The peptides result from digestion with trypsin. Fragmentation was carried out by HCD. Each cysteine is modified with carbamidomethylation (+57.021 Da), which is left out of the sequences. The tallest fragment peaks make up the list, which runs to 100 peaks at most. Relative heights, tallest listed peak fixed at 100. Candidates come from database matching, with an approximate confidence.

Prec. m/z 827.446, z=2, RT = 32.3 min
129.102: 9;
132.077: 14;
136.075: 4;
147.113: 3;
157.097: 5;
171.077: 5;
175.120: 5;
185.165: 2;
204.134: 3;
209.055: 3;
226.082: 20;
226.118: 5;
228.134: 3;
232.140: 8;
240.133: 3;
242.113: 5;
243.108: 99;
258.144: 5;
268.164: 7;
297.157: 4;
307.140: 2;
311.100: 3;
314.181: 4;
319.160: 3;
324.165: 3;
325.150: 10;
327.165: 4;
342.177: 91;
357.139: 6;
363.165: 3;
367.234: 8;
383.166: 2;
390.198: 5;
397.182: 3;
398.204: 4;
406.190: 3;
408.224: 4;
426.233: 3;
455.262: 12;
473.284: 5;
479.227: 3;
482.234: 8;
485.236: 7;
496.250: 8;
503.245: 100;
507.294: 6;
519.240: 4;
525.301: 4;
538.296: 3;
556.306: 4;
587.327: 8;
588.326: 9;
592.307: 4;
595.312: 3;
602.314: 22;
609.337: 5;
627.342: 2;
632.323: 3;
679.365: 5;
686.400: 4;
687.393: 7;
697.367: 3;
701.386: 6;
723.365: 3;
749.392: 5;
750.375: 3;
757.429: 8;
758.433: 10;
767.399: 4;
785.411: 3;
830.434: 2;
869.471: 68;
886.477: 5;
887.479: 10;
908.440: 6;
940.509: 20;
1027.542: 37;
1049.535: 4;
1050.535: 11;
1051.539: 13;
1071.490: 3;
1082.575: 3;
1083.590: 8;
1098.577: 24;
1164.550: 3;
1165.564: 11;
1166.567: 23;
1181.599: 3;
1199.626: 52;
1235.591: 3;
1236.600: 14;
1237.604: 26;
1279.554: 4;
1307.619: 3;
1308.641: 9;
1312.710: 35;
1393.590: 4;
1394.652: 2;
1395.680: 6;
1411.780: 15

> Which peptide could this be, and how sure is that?
NQVITASAPAVVPSGDK
Match confidence: 0.99

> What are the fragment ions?
- y5, 503.25
- b2, 243.11
- b3, 342.18
- y9, 869.47
- y13, 1199.63
- y11, 1027.54
- y14, 1312.71
- y12, 1098.58
- y6, 602.31
- y10, 940.51
- b2-NH3, 226.08
- y15, 1411.78
- b4, 455.26
- b3-NH3, 325.15
- y1-H2O, 129.10
- PAVV internal, 367.23
- y5-H2O, 485.24
- PAV internal, 268.16
- PSGD internal, 357.14
- y7, 701.39
- b6-H2O, 609.34
- PSG internal, 242.11
- b5, 556.31
- b8-H2O, 767.40
- a3, 314.18
- ASAP internal, 327.17
- b3-H2O, 324.17
- y1, 147.11
- QV internal, 228.13
- b8, 785.41
- y3, 319.16
- b5-H2O, 538.30
- y4, 406.19
- APA internal, 240.13
- y9-H2O^2, 426.23
- b6, 627.34